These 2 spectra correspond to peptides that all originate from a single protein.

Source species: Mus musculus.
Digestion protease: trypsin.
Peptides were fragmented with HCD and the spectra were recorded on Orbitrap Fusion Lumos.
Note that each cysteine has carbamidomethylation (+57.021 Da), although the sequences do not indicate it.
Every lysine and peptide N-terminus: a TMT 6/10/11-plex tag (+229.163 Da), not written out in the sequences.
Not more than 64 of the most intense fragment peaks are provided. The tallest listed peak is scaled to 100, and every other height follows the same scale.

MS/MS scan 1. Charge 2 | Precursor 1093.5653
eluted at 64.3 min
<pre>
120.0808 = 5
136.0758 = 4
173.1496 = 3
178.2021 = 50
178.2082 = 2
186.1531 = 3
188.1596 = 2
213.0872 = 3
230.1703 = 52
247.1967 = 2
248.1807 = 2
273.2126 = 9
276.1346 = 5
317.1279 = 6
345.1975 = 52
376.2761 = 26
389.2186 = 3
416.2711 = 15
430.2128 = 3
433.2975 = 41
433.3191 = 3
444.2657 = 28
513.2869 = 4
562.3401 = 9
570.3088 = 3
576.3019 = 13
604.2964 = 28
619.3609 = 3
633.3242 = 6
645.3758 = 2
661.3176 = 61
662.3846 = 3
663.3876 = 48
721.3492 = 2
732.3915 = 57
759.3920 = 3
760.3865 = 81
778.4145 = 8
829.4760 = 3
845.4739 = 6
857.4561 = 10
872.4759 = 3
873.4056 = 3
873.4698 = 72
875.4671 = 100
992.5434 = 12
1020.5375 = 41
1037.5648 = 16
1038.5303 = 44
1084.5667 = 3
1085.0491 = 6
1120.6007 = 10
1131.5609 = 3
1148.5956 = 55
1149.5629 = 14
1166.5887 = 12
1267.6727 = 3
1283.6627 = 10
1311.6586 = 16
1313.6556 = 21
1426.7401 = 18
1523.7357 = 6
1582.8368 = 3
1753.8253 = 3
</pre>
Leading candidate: DVCGVLFQYPDTEGK
Confidence: 99%
Fragment ions:
120.0808 F immonium
136.0758 Y immonium
213.0872 int. PD
230.1703 whole tag
276.1346 int. FQ
317.1279 int. VCG
345.1975 b1+
376.2761 y1+
389.2186 int. LFQ
416.2711 a2+
430.2128 int. CGVL
433.2975 y2+
444.2657 b2+
562.3401 y3+
576.3019 a3+
604.2964 b3+
633.3242 a4+
645.3758 y4-H2O+
661.3176 b4+
663.3876 y4+
732.3915 a5+
760.3865 b5+
778.4145 y5+
845.4739 a6+
857.4561 y6-H2O+
873.4698 b6+
875.4671 y6+
992.5434 a7+
1020.5375 b7+
1038.5303 y7+
1084.5667 precursor-H2O++
1085.0491 precursor-NH3++
1120.6007 a8+
1131.5609 b8-NH3+
1148.5956 b8+
1149.5629 y8-NH3+
1166.5887 y8+
1283.6627 a9+
1311.6586 b9+
1313.6556 y9+
1426.7401 y10+
1523.7357 b11+
1582.8368 y12+
1753.8253 b13+

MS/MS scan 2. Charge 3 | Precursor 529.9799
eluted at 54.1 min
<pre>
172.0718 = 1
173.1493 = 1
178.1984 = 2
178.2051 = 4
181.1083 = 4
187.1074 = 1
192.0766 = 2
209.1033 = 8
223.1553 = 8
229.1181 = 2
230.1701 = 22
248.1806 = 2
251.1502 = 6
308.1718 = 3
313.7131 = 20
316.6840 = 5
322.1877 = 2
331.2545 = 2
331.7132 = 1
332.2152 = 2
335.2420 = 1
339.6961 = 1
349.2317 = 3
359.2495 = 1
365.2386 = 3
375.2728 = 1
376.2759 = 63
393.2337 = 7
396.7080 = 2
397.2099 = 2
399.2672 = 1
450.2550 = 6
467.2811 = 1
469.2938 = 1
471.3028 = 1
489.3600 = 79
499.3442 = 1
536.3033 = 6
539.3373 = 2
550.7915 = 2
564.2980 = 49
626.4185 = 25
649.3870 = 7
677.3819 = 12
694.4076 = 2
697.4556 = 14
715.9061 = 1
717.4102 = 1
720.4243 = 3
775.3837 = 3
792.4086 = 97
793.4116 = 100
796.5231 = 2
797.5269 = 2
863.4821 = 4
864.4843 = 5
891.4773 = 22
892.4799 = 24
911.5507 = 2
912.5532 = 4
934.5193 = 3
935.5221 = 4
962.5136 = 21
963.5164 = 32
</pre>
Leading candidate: YGNIDVAHLK
Confidence: 99%
Fragment ions:
172.0718 int. GN
181.1083 int. AH-CO
209.1033 int. AH
223.1553 int. HL-CO
229.1181 int. ID
230.1701 whole tag
251.1502 int. HL
308.1718 int. VAH
313.7131 y3++
322.1877 int. AHL
349.2317 y4++
359.2495 y1-NH3+
365.2386 a1+
376.2759 y1+
393.2337 b1+
450.2550 b2+
489.3600 y2+
536.3033 a3+
564.2980 b3+
626.4185 y3+
649.3870 a4+
677.3819 b4+
697.4556 y4+
775.3837 b5-NH3+
792.4086 b5+
793.4116 b5+ isotope
796.5231 y5+
797.5269 y5+ isotope
863.4821 a6+
891.4773 b6+
892.4799 b6+ isotope
911.5507 y6+
934.5193 a7+
962.5136 b7+

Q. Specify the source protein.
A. Glycine dehydrogenase (decarboxylating), mitochondrial (Gldc, Q91W43).

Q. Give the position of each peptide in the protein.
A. DVCGVLFQYPDTEGK (263-277), YGNIDVAHLK (678-687).

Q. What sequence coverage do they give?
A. Of the 1025 residues in the protein, the peptides cover 25, or 2%.